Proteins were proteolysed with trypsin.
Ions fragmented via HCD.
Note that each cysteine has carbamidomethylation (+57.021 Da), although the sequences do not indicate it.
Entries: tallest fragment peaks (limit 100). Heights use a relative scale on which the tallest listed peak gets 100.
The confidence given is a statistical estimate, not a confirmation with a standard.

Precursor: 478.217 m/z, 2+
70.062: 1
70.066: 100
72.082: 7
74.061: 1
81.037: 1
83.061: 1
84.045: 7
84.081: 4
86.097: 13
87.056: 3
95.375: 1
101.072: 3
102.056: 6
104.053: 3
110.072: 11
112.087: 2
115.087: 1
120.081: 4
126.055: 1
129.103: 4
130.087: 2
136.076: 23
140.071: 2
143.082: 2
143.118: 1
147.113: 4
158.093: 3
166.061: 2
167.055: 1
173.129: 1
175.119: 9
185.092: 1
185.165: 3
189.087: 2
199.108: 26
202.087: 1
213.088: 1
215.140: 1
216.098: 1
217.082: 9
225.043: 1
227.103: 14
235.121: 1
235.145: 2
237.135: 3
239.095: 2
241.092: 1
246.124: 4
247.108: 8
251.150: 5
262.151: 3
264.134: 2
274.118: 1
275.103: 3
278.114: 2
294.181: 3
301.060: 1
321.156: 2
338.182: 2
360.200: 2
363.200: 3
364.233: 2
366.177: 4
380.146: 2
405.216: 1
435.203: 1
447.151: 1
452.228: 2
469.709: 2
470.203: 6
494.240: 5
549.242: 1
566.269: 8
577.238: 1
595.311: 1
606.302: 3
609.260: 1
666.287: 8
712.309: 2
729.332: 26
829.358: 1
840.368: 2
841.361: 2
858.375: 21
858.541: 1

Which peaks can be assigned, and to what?
* 70.066 = immonium P
* 199.108 = a2
* 729.332 = y5
* 136.076 = immonium Y
* 858.375 = y6
* 227.103 = b2
* 175.119 = y1
* 566.269 = y4
* 84.045 = immonium E-H2O
* 102.056 = immonium E
* 87.056 = immonium N
* 158.093 = y1-NH3
* 338.182 = y2
* 452.228 = y3
* 840.368 = y6-H2O
* 712.309 = y5-NH3
* 321.156 = y2-NH3
* 469.709 = parent-NH3++
* 112.087 = immonium R-NH3
* 278.114 = int YN
* 435.203 = y3-NH3
* 549.242 = y4-NH3

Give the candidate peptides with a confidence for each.
1. PEYNNYR (prob. 99%)

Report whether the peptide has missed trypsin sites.
Count: 0.

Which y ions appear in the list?
y1, y2, y3, y4, y5 and y6.

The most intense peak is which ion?
The ion immonium P accounts for m/z 70.066: the immonium ion of proline.